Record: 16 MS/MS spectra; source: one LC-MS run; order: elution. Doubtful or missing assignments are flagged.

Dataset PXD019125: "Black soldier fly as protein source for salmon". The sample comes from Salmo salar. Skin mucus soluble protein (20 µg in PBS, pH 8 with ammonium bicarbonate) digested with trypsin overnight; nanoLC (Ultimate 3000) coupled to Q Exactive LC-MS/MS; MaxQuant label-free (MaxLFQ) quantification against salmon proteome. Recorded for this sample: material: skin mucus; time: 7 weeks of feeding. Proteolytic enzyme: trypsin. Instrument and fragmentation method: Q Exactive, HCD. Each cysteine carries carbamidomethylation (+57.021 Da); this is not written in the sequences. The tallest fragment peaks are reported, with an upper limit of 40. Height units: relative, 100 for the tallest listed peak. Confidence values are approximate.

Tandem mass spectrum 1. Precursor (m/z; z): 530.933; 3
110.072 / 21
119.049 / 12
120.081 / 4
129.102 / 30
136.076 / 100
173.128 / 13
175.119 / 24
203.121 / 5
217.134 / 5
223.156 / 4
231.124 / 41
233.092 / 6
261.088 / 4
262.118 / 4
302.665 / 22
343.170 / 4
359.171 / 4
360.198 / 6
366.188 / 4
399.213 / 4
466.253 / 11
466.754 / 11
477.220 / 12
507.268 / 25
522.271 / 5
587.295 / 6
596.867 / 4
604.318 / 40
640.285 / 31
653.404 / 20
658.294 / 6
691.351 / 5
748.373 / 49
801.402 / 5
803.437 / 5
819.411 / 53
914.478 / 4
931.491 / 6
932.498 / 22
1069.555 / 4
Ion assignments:
- 110.072: imm. H
- 120.081: imm. F
- 136.076: imm. Y
- 175.119: y1
- 261.088: b2-NH3
- 262.118: FN internal
- 302.665: y5++
- 343.170: y3-NH3
- 359.171: PFN internal
- 360.198: y3
- 466.754: y9++
- 507.268: y4
- 587.295: y5-NH3
- 604.318: y5
- 640.285: b5-H2O
- 658.294: b5
- 691.351: y6
- 748.373: y7
- 801.402: y8-H2O
- 819.411: y8
- 914.478: y9-H2O
- 932.498: y9
- 1069.555: y10
Candidate peptides: {"YNDKHIAGSPFNAR selected as M+1": "very strong"}
Explained intensity: 71%
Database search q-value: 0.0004
Measured neutral mass: 1589.777 Da (M+1 peak)

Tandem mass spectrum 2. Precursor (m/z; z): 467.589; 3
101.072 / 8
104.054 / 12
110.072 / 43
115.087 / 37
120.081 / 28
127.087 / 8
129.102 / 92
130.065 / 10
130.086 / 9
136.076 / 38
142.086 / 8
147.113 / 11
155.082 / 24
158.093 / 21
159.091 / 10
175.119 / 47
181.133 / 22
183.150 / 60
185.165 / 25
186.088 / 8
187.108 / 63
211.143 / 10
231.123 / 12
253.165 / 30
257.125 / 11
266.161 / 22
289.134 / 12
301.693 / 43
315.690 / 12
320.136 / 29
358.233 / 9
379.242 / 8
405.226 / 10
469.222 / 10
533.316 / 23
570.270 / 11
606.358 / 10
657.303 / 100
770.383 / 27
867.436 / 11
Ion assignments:
- 104.054: imm. M
- 110.072: imm. H
- 136.076: imm. Y
- 158.093: y1-NH3
- 175.119: y1
- 266.161: b2
- 289.134: y2-NH3
- 315.690: b6++
- 405.226: HGPI internal
- 469.222: y3
- 533.316: b5
- 570.270: y4
- 657.303: y5
- 770.383: y6
- 867.436: y7
Candidate peptides: {"KHGPIPLSTYMR selected as M+1": "very strong"}
Explained intensity: 41%
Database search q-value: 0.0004
Measured neutral mass: 1399.745 Da (M+1 peak)

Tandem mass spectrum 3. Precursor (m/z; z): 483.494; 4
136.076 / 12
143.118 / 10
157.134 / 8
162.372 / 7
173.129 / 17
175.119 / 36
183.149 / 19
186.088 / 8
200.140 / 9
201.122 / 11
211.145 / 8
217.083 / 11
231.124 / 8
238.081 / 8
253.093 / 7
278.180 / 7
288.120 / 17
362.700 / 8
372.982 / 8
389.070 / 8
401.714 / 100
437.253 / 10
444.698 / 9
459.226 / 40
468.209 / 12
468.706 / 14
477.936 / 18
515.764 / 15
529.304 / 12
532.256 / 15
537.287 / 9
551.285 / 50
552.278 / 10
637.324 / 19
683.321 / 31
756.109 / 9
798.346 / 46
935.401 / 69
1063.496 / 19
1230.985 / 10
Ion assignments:
- 136.076: imm. Y
- 143.118: a2
- 175.119: y1
- 288.120: SEA internal
- 437.253: y3
- 468.209: y7++
- 468.706: y7++ isotope
- 532.256: y8++
- 552.278: y4
- 637.324: y10++
- 683.321: y5
- 798.346: y6
- 935.401: y7
- 1063.496: y8
Candidate peptides: {"LGQSEAAPLKHDMDVYR selected as M+1": "very strong"}
Explained intensity: 43%
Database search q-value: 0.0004
Measured neutral mass: 1929.947 Da (M+1 peak)

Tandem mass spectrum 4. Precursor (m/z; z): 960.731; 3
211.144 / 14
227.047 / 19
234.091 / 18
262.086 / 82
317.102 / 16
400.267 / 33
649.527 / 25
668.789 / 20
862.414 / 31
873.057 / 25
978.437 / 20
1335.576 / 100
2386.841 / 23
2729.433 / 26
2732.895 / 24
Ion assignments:
- 211.144: PL internal
- 234.091: a2
- 262.086: b2
- 400.267: y3
- 862.414: y7
- 1335.576: y11
Candidate peptides: {"TCPLSMQYQECGSPCTDTCSNPKR selected as M+3": "weak"}
Measured neutral mass: 2879.171 Da (M+3 peak)

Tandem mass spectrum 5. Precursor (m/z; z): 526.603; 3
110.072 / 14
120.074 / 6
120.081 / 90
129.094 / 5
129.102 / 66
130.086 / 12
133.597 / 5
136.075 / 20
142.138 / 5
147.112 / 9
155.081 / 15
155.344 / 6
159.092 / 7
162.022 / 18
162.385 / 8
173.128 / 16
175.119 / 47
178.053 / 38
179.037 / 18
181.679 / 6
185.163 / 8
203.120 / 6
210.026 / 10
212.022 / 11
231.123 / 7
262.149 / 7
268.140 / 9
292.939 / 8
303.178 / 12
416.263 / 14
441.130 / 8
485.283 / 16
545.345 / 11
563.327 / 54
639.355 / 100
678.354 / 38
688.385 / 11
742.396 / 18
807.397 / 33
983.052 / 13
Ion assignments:
- 120.081: imm. F
- 155.081: PG internal
- 175.119: y1
- 268.140: b2-NH3
- 303.178: y2
- 416.263: y3
- 485.283: b4
- 563.327: y4
- 639.355: b6
- 678.354: y5
- 807.397: y6
Candidate peptides: {"QRVTPGMEDFLQR selected as M+1": "very strong"}
Explained intensity: 53%
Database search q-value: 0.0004
Measured neutral mass: 1576.787 Da (M+1 peak)

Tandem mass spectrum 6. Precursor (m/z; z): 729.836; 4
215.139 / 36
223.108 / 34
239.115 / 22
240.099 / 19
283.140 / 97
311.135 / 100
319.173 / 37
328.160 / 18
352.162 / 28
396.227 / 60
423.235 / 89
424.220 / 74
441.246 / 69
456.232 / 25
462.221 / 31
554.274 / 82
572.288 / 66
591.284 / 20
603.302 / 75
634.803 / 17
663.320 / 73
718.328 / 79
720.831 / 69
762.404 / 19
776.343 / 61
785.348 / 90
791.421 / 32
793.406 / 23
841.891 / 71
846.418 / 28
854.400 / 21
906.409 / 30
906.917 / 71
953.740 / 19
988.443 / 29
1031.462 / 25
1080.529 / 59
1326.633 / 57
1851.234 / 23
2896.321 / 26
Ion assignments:
- 239.115: b2-H2O
- 240.099: b2-NH3
- 283.140: PGQ internal
- 311.135: b3-NH3
- 319.173: y3
- 328.160: b3
- 423.235: b4-H2O
- 424.220: b4-NH3
- 441.246: b4
- 456.232: y4
- 554.274: b5-H2O
- 572.288: b5
- 591.284: y10++
- 603.302: y5
- 634.803: y11++
- 663.320: y12++
- 718.328: y6
- 720.831: y13++
- 776.343: y14-H2O++
- 785.348: y14++
- 841.891: y15++
- 846.418: y7
- 906.409: y16++
- 906.917: y16++ isotope
- 1031.462: y18++
- 1080.529: y9
Candidate peptides: {"QQAIMPGQSYELEDGSTSFKDFHGSR selected as M+1": "very strong"}
Explained intensity: 77%
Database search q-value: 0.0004
Measured neutral mass: 2915.315 Da (M+1 peak)

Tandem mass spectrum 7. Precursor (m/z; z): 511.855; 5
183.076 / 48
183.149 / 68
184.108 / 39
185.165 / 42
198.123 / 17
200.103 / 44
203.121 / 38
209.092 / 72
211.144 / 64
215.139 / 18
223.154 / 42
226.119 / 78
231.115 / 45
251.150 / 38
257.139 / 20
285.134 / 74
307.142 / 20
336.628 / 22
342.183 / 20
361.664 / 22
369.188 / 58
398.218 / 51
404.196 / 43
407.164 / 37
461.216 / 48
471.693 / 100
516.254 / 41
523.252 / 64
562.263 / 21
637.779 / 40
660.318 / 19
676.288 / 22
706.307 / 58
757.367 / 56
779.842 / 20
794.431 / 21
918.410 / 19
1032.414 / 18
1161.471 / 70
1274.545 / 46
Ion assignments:
- 183.076: b2-NH3
- 200.103: b2
- 342.183: PLM internal
- 398.218: IFH internal
- 523.252: y5
- 637.779: y11++
- 660.318: y6
- 706.307: y12++
- 757.367: y7
- 779.842: y13++
- 1032.414: y9
- 1161.471: y10
- 1274.545: y11
Candidate peptides: {"AQNKPLMVIFHLEDCPHSASMK selected as M+2": "strong"}
Explained intensity: 33%
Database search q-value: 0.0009
Measured neutral mass: 2554.239 Da (M+2 peak)

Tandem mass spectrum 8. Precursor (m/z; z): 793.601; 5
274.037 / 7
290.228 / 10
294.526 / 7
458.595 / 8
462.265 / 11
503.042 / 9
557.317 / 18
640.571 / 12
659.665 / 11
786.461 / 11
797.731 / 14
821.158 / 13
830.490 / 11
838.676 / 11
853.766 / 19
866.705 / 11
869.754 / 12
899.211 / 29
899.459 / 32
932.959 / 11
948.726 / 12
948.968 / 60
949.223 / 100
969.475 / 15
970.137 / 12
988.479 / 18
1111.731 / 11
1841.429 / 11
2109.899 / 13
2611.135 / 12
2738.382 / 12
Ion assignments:
- 462.265: y7++
- 557.317: y4
- 786.461: y6
- 797.731: y21+++
- 853.766: y23+++
- 970.137: b28+++
- 988.479: y17++
Candidate peptides: {"AVAEELATERGYLPAASEKHGNWGAGLEMHTKPWVR selected as M+2": "weak"}
Measured neutral mass: 3962.969 Da (M+2 peak)

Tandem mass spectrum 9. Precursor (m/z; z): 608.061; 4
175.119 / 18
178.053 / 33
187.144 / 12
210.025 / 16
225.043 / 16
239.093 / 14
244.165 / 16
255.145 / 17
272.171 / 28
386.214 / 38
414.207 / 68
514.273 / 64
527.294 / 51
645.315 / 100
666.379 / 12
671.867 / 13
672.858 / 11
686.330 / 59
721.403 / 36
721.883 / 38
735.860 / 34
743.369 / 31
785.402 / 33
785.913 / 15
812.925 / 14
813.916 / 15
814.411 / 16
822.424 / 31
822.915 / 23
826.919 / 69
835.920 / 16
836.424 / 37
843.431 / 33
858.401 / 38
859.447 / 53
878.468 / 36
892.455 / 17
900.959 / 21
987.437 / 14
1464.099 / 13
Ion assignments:
- 175.119: y1
- 255.145: y2-NH3
- 272.171: y2
- 386.214: y3
- 414.207: b4
- 514.273: y4
- 527.294: b5
- 645.315: y5
- 671.867: y11++
- 686.330: b12++
- 721.403: y12++
- 735.860: b13++
- 743.369: b7
- 785.402: b14++
- 785.913: y13++
- 826.919: b15-H2O++
- 835.920: b15++
- 836.424: b15++ isotope
- 843.431: y14++
- 858.401: b8
- 859.447: y7
- 892.455: b16++
- 900.959: y15++
- 987.437: b9
Candidate peptides: {"RAGELTDDEVERVVTIMQNPR selected as M+1": "very strong"}
Explained intensity: 74%
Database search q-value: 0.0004
Measured neutral mass: 2428.215 Da (M+1 peak)

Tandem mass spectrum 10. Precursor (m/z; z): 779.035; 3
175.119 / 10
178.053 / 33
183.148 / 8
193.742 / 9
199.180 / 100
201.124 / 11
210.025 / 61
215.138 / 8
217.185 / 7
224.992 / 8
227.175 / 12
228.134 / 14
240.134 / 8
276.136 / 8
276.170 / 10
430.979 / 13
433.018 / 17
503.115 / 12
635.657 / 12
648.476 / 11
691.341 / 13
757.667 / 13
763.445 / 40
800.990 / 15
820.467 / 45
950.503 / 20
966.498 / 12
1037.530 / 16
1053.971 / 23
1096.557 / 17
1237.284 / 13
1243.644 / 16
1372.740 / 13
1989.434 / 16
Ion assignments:
- 199.180: a2
- 227.175: b2
- 276.170: y2-H2O
- 763.445: y6
- 820.467: y7
- 1053.971: y19++
- 1243.644: y10
Candidate peptides: {"LISGSDDNCGAFFEGPPFKFK selected as M+2": "weak"}
Measured neutral mass: 2334.083 Da (M+2 peak)

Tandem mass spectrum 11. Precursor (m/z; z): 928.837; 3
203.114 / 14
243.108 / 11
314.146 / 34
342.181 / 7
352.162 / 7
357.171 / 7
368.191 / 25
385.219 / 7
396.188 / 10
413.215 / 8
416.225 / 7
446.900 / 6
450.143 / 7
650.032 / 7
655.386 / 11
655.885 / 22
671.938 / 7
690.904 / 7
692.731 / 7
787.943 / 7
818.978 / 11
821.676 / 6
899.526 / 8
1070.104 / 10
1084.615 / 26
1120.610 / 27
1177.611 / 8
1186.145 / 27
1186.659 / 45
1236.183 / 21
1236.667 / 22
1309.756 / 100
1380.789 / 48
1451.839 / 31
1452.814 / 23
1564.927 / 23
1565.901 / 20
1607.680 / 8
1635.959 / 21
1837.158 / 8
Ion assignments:
- 243.108: GGQ internal
- 314.146: b4
- 342.181: GGQV internal
- 385.219: a5
- 396.188: b5-NH3
- 413.215: b5
- 416.225: y4
- 655.386: y13++
- 655.885: y13++ isotope
- 690.904: y14++
- 899.526: y9
- 1070.104: y21++
- 1084.615: y11
- 1186.145: y23++
- 1309.756: y13
- 1380.789: y14
- 1451.839: y15
- 1564.927: y16
- 1635.959: y17
Candidate peptides: {"AGGQVMTFDQLALAAPKGQGTVLLSGPR selected as M+1": "strong"}
Explained intensity: 59%
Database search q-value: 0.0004
Measured neutral mass: 2783.489 Da (M+1 peak)

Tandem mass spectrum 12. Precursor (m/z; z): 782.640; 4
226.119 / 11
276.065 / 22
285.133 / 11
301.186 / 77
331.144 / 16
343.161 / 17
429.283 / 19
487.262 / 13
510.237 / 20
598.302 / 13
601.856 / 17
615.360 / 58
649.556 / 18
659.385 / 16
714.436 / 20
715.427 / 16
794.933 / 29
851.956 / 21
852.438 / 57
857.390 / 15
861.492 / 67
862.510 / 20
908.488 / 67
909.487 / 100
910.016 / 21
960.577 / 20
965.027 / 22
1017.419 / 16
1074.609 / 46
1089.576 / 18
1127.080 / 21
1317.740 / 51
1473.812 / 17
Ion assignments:
- 301.186: y3
- 331.144: b3
- 343.161: LDN internal
- 429.283: y4
- 598.302: b6-H2O
- 601.856: y10++
- 615.360: y5
- 714.436: y6
- 851.956: y15++
- 861.492: y7
- 908.488: y16++
- 960.577: y8
- 965.027: y17++
- 1017.419: b9-NH3
- 1074.609: y9
- 1317.740: y11
- 1473.812: y13
Candidate peptides: {"QAMLTAEECYILDNGVDKNVFVWKGPK selected as M+2": "moderate", "QAMLTAEECYILDN[Deamidated]GVDKNVFVWKGPK selected as M+1": "very weak"}
Measured neutral mass: 3126.531 Da (M+2 peak)

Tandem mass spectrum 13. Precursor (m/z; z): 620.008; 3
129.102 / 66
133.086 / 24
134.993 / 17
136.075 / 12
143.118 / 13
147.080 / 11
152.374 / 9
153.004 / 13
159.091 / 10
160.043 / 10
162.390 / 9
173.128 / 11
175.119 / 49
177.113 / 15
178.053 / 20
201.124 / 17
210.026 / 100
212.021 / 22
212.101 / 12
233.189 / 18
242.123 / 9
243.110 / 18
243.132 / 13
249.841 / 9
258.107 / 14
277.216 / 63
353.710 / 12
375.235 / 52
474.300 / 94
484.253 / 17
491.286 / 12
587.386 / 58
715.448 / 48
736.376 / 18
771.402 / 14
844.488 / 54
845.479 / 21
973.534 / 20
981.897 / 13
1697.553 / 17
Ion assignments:
- 175.119: y1
- 375.235: y3
- 474.300: y4
- 484.253: b4
- 587.386: y5
- 715.448: y6
- 771.402: b7
- 844.488: y7
- 973.534: y8
Candidate peptides: {"LQNQVTSLEEQLVSLR selected as M+1": "very strong"}
Explained intensity: 39%
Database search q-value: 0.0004
Measured neutral mass: 1857.002 Da (M+1 peak)

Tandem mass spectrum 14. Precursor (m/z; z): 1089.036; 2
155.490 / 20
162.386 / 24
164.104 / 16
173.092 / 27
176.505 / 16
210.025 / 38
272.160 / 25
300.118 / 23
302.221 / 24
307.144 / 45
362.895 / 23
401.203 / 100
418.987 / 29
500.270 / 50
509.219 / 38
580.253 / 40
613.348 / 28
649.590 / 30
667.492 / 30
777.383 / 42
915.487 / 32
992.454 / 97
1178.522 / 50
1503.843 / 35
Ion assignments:
- 173.092: b2
- 272.160: b3
- 300.118: PDS internal
- 307.144: y2
- 401.203: b4
- 500.270: b5
- 509.219: y4
- 580.253: y5
- 613.348: b6
- 992.454: y9
- 1178.522: y11
Candidate peptides: {"TAVEVIVADVGEPDSLAAMCK selected as M+2": "very strong"}
Explained intensity: 59%
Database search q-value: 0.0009
Measured neutral mass: 2176.057 Da (M+2 peak)

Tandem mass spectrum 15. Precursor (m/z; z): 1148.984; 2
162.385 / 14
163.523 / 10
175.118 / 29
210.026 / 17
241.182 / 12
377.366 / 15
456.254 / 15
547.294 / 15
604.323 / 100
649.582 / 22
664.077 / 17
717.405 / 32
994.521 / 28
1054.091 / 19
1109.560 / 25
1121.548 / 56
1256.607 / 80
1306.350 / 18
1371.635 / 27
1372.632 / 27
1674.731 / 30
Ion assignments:
- 175.118: y1
- 547.294: y4
- 604.323: y5
- 717.405: y6
- 994.521: y8
- 1256.607: y10
- 1371.635: y11
- 1372.632: y11 isotope
Candidate peptides: {"YSDEQGNMDFDNYIGCLVR selected as M+1": "moderate", "YSDEQGN[Deamidated]MDFDNYIGCLVR": "very weak"}
Measured neutral mass: 2295.953 Da (M+1 peak)

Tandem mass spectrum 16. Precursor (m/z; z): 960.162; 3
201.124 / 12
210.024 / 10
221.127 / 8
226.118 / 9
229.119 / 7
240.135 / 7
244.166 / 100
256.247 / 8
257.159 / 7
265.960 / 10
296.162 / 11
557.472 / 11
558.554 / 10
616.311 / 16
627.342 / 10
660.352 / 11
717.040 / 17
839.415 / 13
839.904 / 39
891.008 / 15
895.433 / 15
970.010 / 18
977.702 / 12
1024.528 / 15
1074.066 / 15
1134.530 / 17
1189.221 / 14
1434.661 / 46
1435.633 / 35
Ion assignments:
- 240.135: b3-H2O
- 244.166: y2
- 296.162: PPT internal
- 616.311: y5
- 839.415: y14++
- 1134.530: y9
Candidate peptides: {"GLSITTIKQGAEPPTFTGWFQAWDPK selected as M+2": "weak"}
Measured neutral mass: 2877.464 Da (M+2 peak)